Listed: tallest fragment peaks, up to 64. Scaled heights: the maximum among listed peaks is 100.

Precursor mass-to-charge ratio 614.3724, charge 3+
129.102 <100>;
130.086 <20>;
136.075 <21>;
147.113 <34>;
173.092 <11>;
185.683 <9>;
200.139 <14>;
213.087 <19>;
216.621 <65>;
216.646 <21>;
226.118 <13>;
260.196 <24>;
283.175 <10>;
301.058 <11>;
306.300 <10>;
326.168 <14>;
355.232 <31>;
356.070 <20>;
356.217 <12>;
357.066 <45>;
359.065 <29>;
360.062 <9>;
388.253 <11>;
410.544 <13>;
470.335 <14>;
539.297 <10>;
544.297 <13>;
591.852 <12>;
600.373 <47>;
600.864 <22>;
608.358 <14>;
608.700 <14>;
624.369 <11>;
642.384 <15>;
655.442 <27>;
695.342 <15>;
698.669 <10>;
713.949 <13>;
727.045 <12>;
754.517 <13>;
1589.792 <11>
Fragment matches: 147.113 (y1 +K), 260.196 (y2 +L), 470.335 (y4 +PL), 655.442 (y6 +GK), 754.517 (y7 +V), 600.373 (y11++), 713.949 (y13++ +KV), 642.384 (b6), 544.297 (b10++), 129.102 (y1-H2O), 130.086 (y1-NH3), 591.852 (y11-NH3++), 213.087 (b2-H2O), 326.168 (b3-H2O), 624.369 (b6-H2O), 608.358 (prec-H2O+++), 608.700 (prec-NH3+++), 283.175 (internal GKP)
Interpretation: ETLAKVPPNHVGKPLLK
Assignment confidence: probable, 90%
PTMs: none
Theoretical neutral mass: 1840.0935 Da
Matched intensity: 49%
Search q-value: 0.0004
Protein's organism: Mus musculus
Neutral mass: 1840.095 Da

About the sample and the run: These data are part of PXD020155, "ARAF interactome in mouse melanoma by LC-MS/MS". The biological material was derived from Mus musculus. The sample: strain: NRAS-mutated mouse melanoma cells; material: cultured melanoma cells; medium: HAM F-12 with 10% fetal bovine serum; extract: anti-ARAF immunoprecipitation, on-bead tryptic digest. Proteins were proteolysed with trypsin. Instrument: Q Exactive HF-X (fragmentation by HCD).